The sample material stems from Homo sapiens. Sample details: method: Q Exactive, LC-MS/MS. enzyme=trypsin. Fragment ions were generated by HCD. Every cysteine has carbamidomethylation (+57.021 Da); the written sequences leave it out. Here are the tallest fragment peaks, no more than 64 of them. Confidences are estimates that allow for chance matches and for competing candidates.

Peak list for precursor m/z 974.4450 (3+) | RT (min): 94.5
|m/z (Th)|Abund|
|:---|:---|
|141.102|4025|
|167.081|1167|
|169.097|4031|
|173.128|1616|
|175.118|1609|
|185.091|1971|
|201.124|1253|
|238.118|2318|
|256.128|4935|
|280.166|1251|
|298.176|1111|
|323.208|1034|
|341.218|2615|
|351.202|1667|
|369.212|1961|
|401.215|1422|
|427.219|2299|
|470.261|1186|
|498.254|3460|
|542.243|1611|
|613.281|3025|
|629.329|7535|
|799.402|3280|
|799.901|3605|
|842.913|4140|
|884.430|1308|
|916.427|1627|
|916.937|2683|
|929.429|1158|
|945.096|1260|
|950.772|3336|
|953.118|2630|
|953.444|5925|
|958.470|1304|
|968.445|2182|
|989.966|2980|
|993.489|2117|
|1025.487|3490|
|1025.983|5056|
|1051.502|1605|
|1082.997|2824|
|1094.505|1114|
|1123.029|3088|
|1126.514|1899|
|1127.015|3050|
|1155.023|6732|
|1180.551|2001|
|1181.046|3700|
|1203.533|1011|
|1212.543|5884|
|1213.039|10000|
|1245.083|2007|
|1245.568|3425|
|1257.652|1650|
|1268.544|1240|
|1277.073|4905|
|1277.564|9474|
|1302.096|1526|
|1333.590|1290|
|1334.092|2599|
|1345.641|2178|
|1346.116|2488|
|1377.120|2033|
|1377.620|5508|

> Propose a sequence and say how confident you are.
{"APSLEDGSDAFM(ox)SPQDVRGTSENLPER": "99%"}

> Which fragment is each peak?
a(2)+: 141.102
internal PS-H2O: 167.081
b(2)+: 169.097
internal SL-CO: 173.128
y(1)+: 175.118
internal PS: 185.091
internal SL: 201.124
b(3)-H2O+: 238.118
b(3)+: 256.128
internal PSL-H2O: 280.166
internal PSL: 298.176
a(4)+: 341.218
b(4)-H2O+: 351.202
b(4)+: 369.212
y(3)+: 401.215
internal PSLE: 427.219
a(5)+: 470.261
b(5)+: 498.254
internal PSLED: 542.243
b(6)+: 613.281
y(11)++: 629.329
y(14)++: 799.402
y(14)++ isotope: 799.901
y(15)++: 842.913
y(16)-CH4SO++: 884.430
y(16)++: 916.427
y(16)++ isotope: 916.937
precursor-H2O+++: 968.445
y(17)++: 989.966
y(18)-CH4SO++: 993.489
y(18)++: 1025.487
y(18)++ isotope: 1025.983
y(21)-CH4SO++: 1123.029
y(20)++: 1126.514
y(20)++ isotope: 1127.015
y(21)++: 1155.023
y(22)-H2O++: 1203.533
y(22)++: 1212.543
y(22)++ isotope: 1213.039
y(11)+: 1257.652
y(23)-NH3++: 1268.544
y(23)++: 1277.073
y(23)++ isotope: 1277.564
y(24)++: 1333.590
y(24)++ isotope: 1334.092
y(25)++: 1377.120
y(25)++ isotope: 1377.620

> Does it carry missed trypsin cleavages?
1 skipped, after R18.

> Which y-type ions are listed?
y1, y3, y11, y14, y15, y16, y17, y18, y20, y21, y22, y23, y24 and y25.

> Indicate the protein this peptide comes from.
Large neutral amino acids transporter small subunit 3 (SLC43A1, O75387), residues 265 to 291.

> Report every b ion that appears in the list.
b2, b3, b4, b5 and b6.